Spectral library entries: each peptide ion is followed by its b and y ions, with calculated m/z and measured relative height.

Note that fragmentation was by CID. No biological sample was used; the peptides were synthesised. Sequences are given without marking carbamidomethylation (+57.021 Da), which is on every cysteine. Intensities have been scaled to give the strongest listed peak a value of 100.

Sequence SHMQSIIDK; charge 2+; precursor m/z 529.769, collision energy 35
225.098|41 b2
262.140|10 y2
286.118|1 b5++
288.174|1 y5++
352.203|1 y6++
356.139|16 b3
375.224|8 y3
399.202|1 b7++
484.197|12 b4
486.253|31 y8++
488.308|3 y4
571.229|2 b5
575.340|11 y5
684.313|9 b6
703.398|24 y6
797.397|13 b7
834.439|100 y7
912.424|12 b8
971.498|1 y8

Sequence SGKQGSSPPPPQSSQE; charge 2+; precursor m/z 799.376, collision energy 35
273.156|3 b3
276.119|3 y2
363.151|1 y3
365.180|2 b8++
401.214|5 b4
413.706|2 b9++
450.183|7 y4
545.268|8 b6
578.242|4 y5
618.304|3 b13++
632.300|54 b7
661.820|7 b14++
675.294|14 y6
725.850|44 b15++
727.350|17 y14++
729.353|22 b8
755.860|3 y15++
772.347|47 y7
826.405|17 b9
869.400|20 y8
923.458|8 b10
966.453|100 y9
1053.485|15 y10
1140.517|2 y11
1148.569|16 b12
1197.538|5 y12
1235.601|4 b13
1322.634|13 b14
1325.597|4 y13

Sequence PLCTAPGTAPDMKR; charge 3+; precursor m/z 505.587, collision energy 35
175.119|2 y1
211.144|8 b2
217.631|4 y3++
275.144|1 y4++
303.214|1 y2
323.671|34 y5++
359.189|7 y6++
371.175|8 b3
409.713|4 y7++
434.254|9 y3
438.224|5 y8++
472.222|4 b4
486.750|23 y9++
522.269|7 y10++
543.260|13 b5
549.281|5 y4
572.793|18 y11++
640.312|1 b6
646.334|54 y5
652.808|100 y12++
670.820|1 b13++
697.334|3 b7
709.350|17 y13++
717.371|6 y6
798.381|5 b8
818.419|1 y7
869.419|5 b9
875.440|2 y8
972.493|5 y9
1043.530|1 y10
1081.498|1 b11
1144.578|1 y11
1212.539|1 b12

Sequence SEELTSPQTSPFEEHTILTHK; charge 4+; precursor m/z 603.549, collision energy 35
193.113|1 y3++
204.467|1 y5+++
217.082|21 b2
238.150|1 y6+++
283.836|2 y7+++
284.172|2 y2
306.197|1 y5++
326.850|2 y8+++
346.124|11 b3
385.219|2 y3
418.887|2 y10+++
425.251|1 y7++
459.209|17 b4
480.249|13 y12+++
498.303|3 y4
554.293|3 y9++
560.256|46 b5
611.388|8 y5
647.288|19 b6
651.662|23 y17+++
676.354|100 y11++
712.435|5 y6
719.870|50 y12++
732.371|30 y19+++
744.341|4 b7
755.694|4 b20+++
770.394|69 y13++
834.423|8 y14++
849.494|3 y7
850.376|3 b15++
872.400|6 b8
900.900|1 b16++
957.442|1 b17++
973.447|1 b9
978.537|4 y8
1013.984|1 b18++
1060.479|2 b10
1351.700|1 y11